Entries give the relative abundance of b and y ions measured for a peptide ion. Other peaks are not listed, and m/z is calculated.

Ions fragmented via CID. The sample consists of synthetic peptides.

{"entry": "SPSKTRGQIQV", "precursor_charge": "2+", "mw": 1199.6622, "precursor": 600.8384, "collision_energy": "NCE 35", "msms": [[185.092, 36, "b(2)"], [246.145, 55, "y(2)"], [272.124, 18, "b(3)"], [329.188, 1, "b(6)++"], [359.229, 43, "y(3)"], [400.219, 43, "b(4)"], [401.233, 8, "y(7)++"], [421.728, 25, "b(8)++"], [465.280, 116, "y(8)++"], [478.270, 125, "b(9)++"], [501.267, 26, "b(5)"], [508.796, 263, "y(9)++"], [542.299, 1000, "b(10)++"], [544.309, 21, "y(5)"], [557.322, 127, "y(10)++"], [657.368, 82, "b(6)"], [700.410, 57, "y(6)"], [714.389, 20, "b(7)"], [801.458, 251, "y(7)"], [842.448, 144, "b(8)"], [929.553, 71, "y(8)"], [955.532, 340, "b(9)"], [1016.585, 73, "y(9)"], [1113.637, 3, "y(10)"]]}

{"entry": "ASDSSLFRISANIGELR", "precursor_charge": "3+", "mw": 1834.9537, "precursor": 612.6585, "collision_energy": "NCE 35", "msms": [[175.119, 7, "y(1)"], [209.126, 3, "y(3)++"], [237.637, 3, "y(4)++"], [274.103, 27, "b(3)"], [288.203, 105, "y(2)"], [294.179, 10, "y(5)++"], [351.201, 29, "y(6)++"], [361.135, 60, "b(4)"], [386.719, 33, "y(7)++"], [417.246, 78, "y(3)"], [430.235, 71, "y(8)++"], [432.714, 78, "b(8)++"], [448.167, 44, "b(5)"], [474.267, 1000, "y(4)"], [486.777, 26, "y(9)++"], [489.256, 135, "b(9)++"], [532.772, 260, "b(10)++"], [561.251, 118, "b(6)"], [564.828, 246, "y(10)++"], [568.291, 169, "b(11)++"], [625.312, 264, "b(12)++"], [638.362, 727, "y(11)++"], [681.854, 859, "b(13)++"], [694.904, 458, "y(12)++"], [701.394, 299, "y(6)"], [708.320, 41, "b(7)"], [710.365, 75, "b(14)++"], [738.420, 400, "y(13)++"], [772.431, 261, "y(7)"], [774.886, 73, "b(15)++"], [781.936, 385, "y(14)++"], [831.428, 138, "b(16)++"], [839.450, 829, "y(15)++"], [859.463, 156, "y(8)"], [864.421, 55, "b(8)"], [882.966, 107, "y(16)++"], [972.547, 55, "y(9)"], [977.505, 52, "b(9)"], [1064.537, 31, "b(10)"], [1128.648, 1, "y(10)"], [1135.574, 31, "b(11)"], [1249.617, 20, "b(12)"], [1275.717, 1, "y(11)"], [1362.701, 1, "b(13)"], [1388.801, 1, "y(12)"]]}

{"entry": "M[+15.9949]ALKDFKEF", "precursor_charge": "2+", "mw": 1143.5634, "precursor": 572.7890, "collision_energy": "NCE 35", "msms": [[166.086, 27, "y(1)"], [219.080, 106, "b(2)"], [295.129, 45, "y(2)"], [332.164, 158, "b(3)"], [343.163, 2, "y(5)++"], [361.681, 4, "b(6)++"], [407.211, 15, "y(6)++"], [423.224, 55, "y(3)"], [425.728, 124, "b(7)++"], [460.259, 30, "b(4)"], [463.753, 33, "y(7)++"], [490.250, 1000, "b(8)++"], [499.271, 240, "y(8)++"], [575.286, 11, "b(5)"], [685.319, 79, "y(5)"], [722.354, 145, "b(6)"], [813.414, 143, "y(6)"], [850.449, 338, "b(7)"], [926.498, 80, "y(7)"], [979.492, 35, "b(8)"], [997.535, 18, "y(8)"]]}

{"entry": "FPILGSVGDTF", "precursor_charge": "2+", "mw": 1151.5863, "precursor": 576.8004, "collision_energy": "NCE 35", "msms": [[166.086, 180, "y(1)"], [245.128, 44, "b(2)"], [267.134, 343, "y(2)"], [358.213, 167, "b(3)"], [382.161, 49, "y(3)"], [439.182, 194, "y(4)"], [471.297, 498, "b(4)"], [528.318, 199, "b(5)"], [538.251, 225, "y(5)"], [615.350, 180, "b(6)"], [625.283, 165, "y(6)"], [682.304, 338, "y(7)"], [714.419, 381, "b(7)"], [771.440, 21, "b(8)"], [795.388, 250, "y(8)"], [886.467, 521, "b(9)"], [908.472, 6, "y(9)"], [987.515, 1000, "b(10)"], [1005.525, 13, "y(10)"]]}

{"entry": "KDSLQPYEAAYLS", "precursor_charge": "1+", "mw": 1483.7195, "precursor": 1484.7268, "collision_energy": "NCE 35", "msms": [[444.245, 4, "b(4)"], [453.234, 1, "y(4)"], [524.271, 1, "y(5)"], [572.304, 69, "b(5)"], [653.314, 3, "y(6)"], [669.357, 9, "b(6)"], [816.377, 4, "y(7)"], [832.420, 58, "b(7)"], [913.430, 117, "y(8)"], [961.463, 162, "b(8)"], [1032.500, 160, "b(9)"], [1041.489, 16, "y(9)"], [1103.537, 280, "b(10)"], [1154.573, 5, "y(10)"], [1241.605, 21, "y(11)"], [1266.600, 494, "b(11)"], [1356.632, 4, "y(12)"], [1379.684, 1000, "b(12)"]]}

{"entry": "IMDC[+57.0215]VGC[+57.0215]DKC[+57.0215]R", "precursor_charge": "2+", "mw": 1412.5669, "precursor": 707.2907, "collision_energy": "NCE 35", "msms": [[245.132, 66, "b(2)"], [335.150, 147, "y(2)"], [360.159, 78, "b(3)"], [398.165, 80, "y(6)++"], [447.700, 42, "y(7)++"], [463.245, 439, "y(3)"], [520.189, 60, "b(4)"], [527.715, 1000, "y(8)++"], [540.220, 58, "b(9)++"], [578.271, 167, "y(4)"], [585.228, 868, "y(9)++"], [619.258, 125, "b(5)"], [620.235, 79, "b(10)++"], [650.749, 582, "y(10)++"], [676.279, 188, "b(6)"], [738.302, 121, "y(5)"], [795.324, 1000, "y(6)"], [836.310, 27, "b(7)"], [894.392, 240, "y(7)"], [951.337, 234, "b(8)"], [1054.423, 94, "y(8)"], [1079.432, 42, "b(9)"], [1169.450, 305, "y(9)"], [1239.463, 52, "b(10)"]]}

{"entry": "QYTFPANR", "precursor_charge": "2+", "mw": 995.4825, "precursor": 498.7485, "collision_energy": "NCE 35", "msms": [[175.119, 195, "y(1)"], [229.130, 14, "y(4)++"], [289.162, 24, "y(2)"], [292.129, 86, "b(2)"], [302.664, 26, "y(5)++"], [353.188, 31, "y(6)++"], [360.199, 26, "y(3)"], [393.177, 23, "b(3)"], [457.252, 1000, "y(4)"], [540.245, 26, "b(4)"], [604.320, 88, "y(5)"], [637.298, 19, "b(5)"], [705.368, 153, "y(6)"], [708.335, 2, "b(6)"], [822.378, 318, "b(7)"], [868.431, 16, "y(7)"]]}

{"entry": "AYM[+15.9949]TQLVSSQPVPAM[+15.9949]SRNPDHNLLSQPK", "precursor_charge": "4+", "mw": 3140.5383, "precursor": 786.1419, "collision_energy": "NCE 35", "msms": [[235.108, 2, "b(2)"], [244.166, 5, "y(2)"], [343.216, 12, "y(6)++"], [351.189, 11, "y(9)+++"], [372.224, 16, "y(3)"], [382.143, 37, "b(3)"], [383.540, 9, "y(10)+++"], [400.237, 19, "y(7)++"], [459.256, 19, "y(4)"], [468.767, 33, "y(8)++"], [483.191, 55, "b(4)"], [526.280, 33, "y(9)++"], [551.611, 24, "y(14)+++"], [572.340, 19, "y(5)"], [575.290, 25, "y(15)+++"], [607.641, 290, "y(16)+++"], [611.249, 173, "b(5)"], [640.663, 78, "y(17)+++"], [673.014, 518, "y(18)+++"], [685.424, 28, "y(6)"], [709.879, 305, "y(12)++"], [715.701, 117, "y(19)+++"], [724.333, 280, "b(6)"], [744.711, 352, "y(20)+++"], [753.395, 79, "y(13)++"], [773.722, 795, "y(21)+++"], [799.467, 18, "y(7)"], [806.745, 808, "y(22)+++"], [819.714, 24, "b(22)+++"], [823.402, 273, "b(7)"], [844.439, 1000, "y(23)+++"], [857.409, 10, "b(23)+++"], [862.431, 58, "y(15)++"], [887.126, 176, "y(24)+++"], [910.957, 492, "y(16)++"], [920.808, 556, "y(25)+++"], [924.114, 19, "b(25)+++"], [936.526, 20, "y(8)"], [940.456, 23, "b(17)++"], [960.491, 57, "y(17)++"], [966.801, 72, "b(26)+++"], [969.820, 368, "y(26)+++"], [997.466, 61, "b(9)"], [997.477, 61, "b(18)++"], [999.152, 29, "b(27)+++"], [1009.018, 893, "y(18)++"], [1046.004, 17, "b(19)++"], [1051.553, 17, "y(9)"], [1073.047, 31, "y(19)++"], [1103.517, 13, "b(20)++"], [1116.563, 47, "y(20)++"], [1125.525, 71, "b(10)"], [1148.606, 7, "y(10)"], [1222.577, 5, "b(11)"], [1229.068, 5, "b(22)++"], [1262.649, 2, "y(11)"], [1266.155, 14, "y(23)++"], [1285.610, 7, "b(23)++"], [1321.646, 16, "b(12)"], [1385.668, 8, "b(25)++"]]}

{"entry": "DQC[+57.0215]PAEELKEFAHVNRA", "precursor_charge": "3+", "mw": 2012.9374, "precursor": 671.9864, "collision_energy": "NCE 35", "msms": [[230.137, 2, "y(4)++"], [244.093, 50, "b(2)"], [246.156, 4, "y(2)"], [298.667, 22, "y(5)++"], [334.185, 5, "y(6)++"], [360.199, 19, "y(3)"], [404.123, 88, "b(3)"], [407.720, 21, "y(7)++"], [459.267, 45, "y(4)"], [472.241, 12, "y(8)++"], [501.176, 7, "b(4)"], [536.242, 14, "b(9)++"], [536.288, 14, "y(9)++"], [572.213, 15, "b(5)"], [592.830, 26, "y(10)++"], [596.326, 65, "y(5)"], [600.764, 22, "b(10)++"], [657.352, 65, "y(11)++"], [667.363, 8, "y(6)"], [674.298, 3, "b(11)++"], [701.256, 11, "b(6)"], [721.873, 18, "y(12)++"], [757.392, 46, "y(13)++"], [778.346, 17, "b(13)++"], [805.918, 1000, "y(14)++"], [814.432, 18, "y(7)"], [827.880, 17, "b(14)++"], [830.299, 7, "b(7)"], [885.933, 548, "y(15)++"], [943.383, 22, "b(8)"], [943.474, 22, "y(8)"], [962.952, 10, "b(16)++"], [1071.478, 5, "b(9)"], [1071.569, 5, "y(9)"], [1184.653, 4, "y(10)"], [1200.520, 2, "b(10)"], [1313.696, 3, "y(11)"], [1347.589, 1, "b(11)"], [1418.626, 4, "b(12)"], [1442.739, 1, "y(12)"]]}

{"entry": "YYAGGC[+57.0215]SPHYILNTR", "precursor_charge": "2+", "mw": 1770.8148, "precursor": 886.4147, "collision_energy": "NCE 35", "msms": [[276.167, 6, "y(2)"], [327.134, 9, "b(2)"], [390.210, 33, "y(3)"], [398.171, 9, "b(3)"], [455.193, 7, "b(4)"], [458.754, 8, "y(7)++"], [497.198, 6, "b(9)++"], [503.294, 78, "y(4)"], [507.280, 10, "y(8)++"], [512.214, 15, "b(5)"], [616.378, 96, "y(5)"], [635.271, 3, "b(11)++"], [659.322, 27, "y(11)++"], [672.245, 15, "b(6)"], [687.833, 83, "y(12)++"], [691.814, 22, "b(12)++"], [723.351, 233, "y(13)++"], [748.835, 13, "b(13)++"], [759.277, 18, "b(7)"], [779.441, 99, "y(6)"], [799.359, 1000, "b(14)++"], [804.883, 20, "y(14)++"], [916.500, 21, "y(7)"], [993.388, 36, "b(9)"], [1013.553, 176, "y(8)"], [1100.585, 81, "y(9)"], [1156.452, 79, "b(10)"], [1260.615, 26, "y(10)"], [1269.536, 75, "b(11)"], [1317.637, 24, "y(11)"], [1374.658, 26, "y(12)"], [1382.620, 43, "b(12)"], [1445.695, 32, "y(13)"], [1496.663, 21, "b(13)"], [1597.710, 10, "b(14)"], [1608.759, 2, "y(14)"]]}